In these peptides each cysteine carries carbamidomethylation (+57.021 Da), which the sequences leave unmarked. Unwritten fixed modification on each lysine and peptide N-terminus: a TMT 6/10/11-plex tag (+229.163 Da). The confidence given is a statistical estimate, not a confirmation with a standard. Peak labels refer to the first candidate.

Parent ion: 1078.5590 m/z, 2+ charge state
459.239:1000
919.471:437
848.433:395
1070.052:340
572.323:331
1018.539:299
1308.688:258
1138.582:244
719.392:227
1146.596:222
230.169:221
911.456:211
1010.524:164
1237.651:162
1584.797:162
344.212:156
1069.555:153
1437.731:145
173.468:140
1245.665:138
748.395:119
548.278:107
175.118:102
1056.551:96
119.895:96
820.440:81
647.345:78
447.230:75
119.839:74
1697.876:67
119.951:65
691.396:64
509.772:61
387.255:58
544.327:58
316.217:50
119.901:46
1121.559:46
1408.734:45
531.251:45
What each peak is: 175.12 is y1+ +R, 447.23 is y4+ +GQS, 548.28 is y5+ +T, 647.35 is y6+ +V, 748.40 is y7+ +T, 911.46 is y8+ +Y, 1010.52 is y9+ +V, 1138.58 is y10+ +Q, 1237.65 is y11+ +V, 1308.69 is y12+ +A, 1437.73 is y13+ +E, 1584.80 is y14+ +F, 1697.88 is y15+ +I, 344.21 is b1+ +N, 459.24 is b2+ +D, 572.32 is b3+ +I, 719.39 is b4+ +F, 848.43 is b5+ +E, 919.47 is b6+ +A, 1018.54 is b7+ +V, 1146.60 is b8+ +Q, 1245.67 is b9+ +V, 1408.73 is b10+ +Y, 531.25 is y5-NH3+, 1121.56 is y10-NH3+, 316.22 is a1+, 544.33 is a3+, 691.40 is a4+, 820.44 is a5+, 1069.56 is p-H2O++, 1070.05 is p-NH3++, 230.17 is intact tag
Putative peptide: NDIFEAVQVYTVTGQSR, 0.99
Modified residues: only the fixed ones; Formula: C92[13C]4H151N24[15N]O31; Theoretical neutral mass: 2155.1112 Da; Bonds covered: 14 of 16; Protein match: Alpha-L-arabinofuranosidase (CTHT_0034750, G0S6F6); Location: 209-225; Taxon: Chaetomium thermophilum

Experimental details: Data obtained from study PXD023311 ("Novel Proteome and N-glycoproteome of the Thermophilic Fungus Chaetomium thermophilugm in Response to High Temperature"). The material is from Thermochaetoides thermophila. The sample: strain: CGMCC 3.17990; material: mycelium; medium: CCM medium; time: 3 days growth; temperature: 30, 50 and 55 °C mixed in one TMT set; fraction: 12. Enzymatic digestion was performed using trypsin. Instrument used: Q Exactive Plus. Fragmentation used: HCD.